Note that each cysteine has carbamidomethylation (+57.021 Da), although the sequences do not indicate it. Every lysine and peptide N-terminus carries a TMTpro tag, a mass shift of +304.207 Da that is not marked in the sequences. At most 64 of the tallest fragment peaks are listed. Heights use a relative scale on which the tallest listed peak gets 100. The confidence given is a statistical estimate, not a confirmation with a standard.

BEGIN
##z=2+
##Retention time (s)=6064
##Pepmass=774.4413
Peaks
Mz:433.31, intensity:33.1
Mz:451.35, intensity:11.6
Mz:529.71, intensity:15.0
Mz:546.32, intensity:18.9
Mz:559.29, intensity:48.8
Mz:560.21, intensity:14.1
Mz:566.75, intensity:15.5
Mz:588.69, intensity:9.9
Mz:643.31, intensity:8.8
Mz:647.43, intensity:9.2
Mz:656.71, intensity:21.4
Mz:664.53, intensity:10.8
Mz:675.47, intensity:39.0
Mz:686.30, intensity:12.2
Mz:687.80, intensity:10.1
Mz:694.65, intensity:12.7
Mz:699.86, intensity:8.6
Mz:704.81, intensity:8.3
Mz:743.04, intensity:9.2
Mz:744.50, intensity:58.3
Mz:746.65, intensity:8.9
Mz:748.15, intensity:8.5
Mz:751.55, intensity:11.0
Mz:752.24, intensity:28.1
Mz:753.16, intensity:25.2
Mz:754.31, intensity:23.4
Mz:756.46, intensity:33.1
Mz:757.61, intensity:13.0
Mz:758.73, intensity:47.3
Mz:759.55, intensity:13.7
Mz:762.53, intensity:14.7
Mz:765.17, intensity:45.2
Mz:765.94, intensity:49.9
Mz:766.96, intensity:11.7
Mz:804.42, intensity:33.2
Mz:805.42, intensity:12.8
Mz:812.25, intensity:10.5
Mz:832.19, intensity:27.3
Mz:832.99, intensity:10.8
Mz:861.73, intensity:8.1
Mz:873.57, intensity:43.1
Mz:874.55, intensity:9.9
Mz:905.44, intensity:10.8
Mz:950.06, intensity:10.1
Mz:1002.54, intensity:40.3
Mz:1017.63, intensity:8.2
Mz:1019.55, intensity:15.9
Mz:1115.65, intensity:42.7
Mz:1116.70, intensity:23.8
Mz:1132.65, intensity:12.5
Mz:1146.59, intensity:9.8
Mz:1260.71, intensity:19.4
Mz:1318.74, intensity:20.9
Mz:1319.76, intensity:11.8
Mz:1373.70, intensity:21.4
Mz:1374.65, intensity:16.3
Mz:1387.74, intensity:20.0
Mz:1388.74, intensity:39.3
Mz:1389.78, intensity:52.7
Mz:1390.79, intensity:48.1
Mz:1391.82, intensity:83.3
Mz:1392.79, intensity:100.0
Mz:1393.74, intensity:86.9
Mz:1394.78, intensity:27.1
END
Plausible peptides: {"QLEETNLQLR": "99%"}
Calculated monoisotopic mass: 1546.8640 Da
Error: +2.6 ppm
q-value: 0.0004
Protein: Progesterone-induced-blocking factor 1 (PIBF1, Q8WXW3)
Protein positions: 137-146
Residues whose order the peaks leave open: none
Annotation: b1 433.31 | b2 546.32 | y5 643.31 | a3 647.43 | b3 675.47 | y6 744.50 | prec-H2O^2+ 765.17 | b4 804.42 | b4 iso1 805.42 | y7 873.57 | y7 iso1 874.55 | b5 905.44 | y8 1002.54 | b6 1019.55 | y9 1115.65 | y9 iso1 1116.70 | b7 1132.65 | b8 1260.71 | b9 1373.70 | b9 iso1 1374.65

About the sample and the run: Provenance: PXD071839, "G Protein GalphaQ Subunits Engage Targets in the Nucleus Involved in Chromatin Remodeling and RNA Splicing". Sampled organism(s): Homo sapiens. Enzyme used for proteolysis: trypsin. MS2 spectra: CID, acquired on Orbitrap Fusion. Low-resolution MS/MS; allow 0.5 m/z on fragment masses.